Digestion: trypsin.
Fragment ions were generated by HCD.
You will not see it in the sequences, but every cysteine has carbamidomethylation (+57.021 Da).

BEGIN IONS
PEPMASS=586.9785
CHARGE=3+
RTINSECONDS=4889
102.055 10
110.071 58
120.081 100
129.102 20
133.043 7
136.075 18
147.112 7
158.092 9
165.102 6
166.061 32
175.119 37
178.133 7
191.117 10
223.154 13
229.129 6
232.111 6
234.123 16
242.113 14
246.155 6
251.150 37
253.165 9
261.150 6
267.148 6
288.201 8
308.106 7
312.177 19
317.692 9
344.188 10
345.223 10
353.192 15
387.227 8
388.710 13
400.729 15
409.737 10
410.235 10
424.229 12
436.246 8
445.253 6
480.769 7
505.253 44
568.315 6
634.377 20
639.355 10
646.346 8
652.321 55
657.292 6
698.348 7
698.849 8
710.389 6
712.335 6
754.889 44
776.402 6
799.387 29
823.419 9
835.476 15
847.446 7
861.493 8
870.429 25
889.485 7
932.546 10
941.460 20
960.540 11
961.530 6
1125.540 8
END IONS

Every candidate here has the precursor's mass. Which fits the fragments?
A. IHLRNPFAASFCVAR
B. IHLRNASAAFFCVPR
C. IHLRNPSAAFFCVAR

Final answer: C, IHLRNPSAAFFCVAR.

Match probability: 99%
Fragment ions: Imm-H (110.071) | Imm-F (120.081) | Imm-C(cam) (133.043) | y1-NH3 (158.092) | y1 (175.119) | a2 (223.154) | y2-NH3 (229.129) | y2 (246.155) | b2 (251.150) | internal FC (308.106) | b5 2+ (317.692) | y3 (345.223) | b7-H2O 2+ (400.729) | b7 2+ (409.737) | b7 2+ 13C (410.235) | b8-H2O 2+ (436.246) | b8 2+ (445.253) | b9 2+ (480.769) | y4 (505.253) | b5 (634.377) | y5 (652.321) | y12 2+ (698.348) | b12-H2O 2+ (698.849) | y13 2+ (754.889) | y6 (799.387) | y14 2+ (823.419) | y7 (870.429) | b8 (889.485) | y8 (941.460) | b9 (960.540) | y10 (1125.540)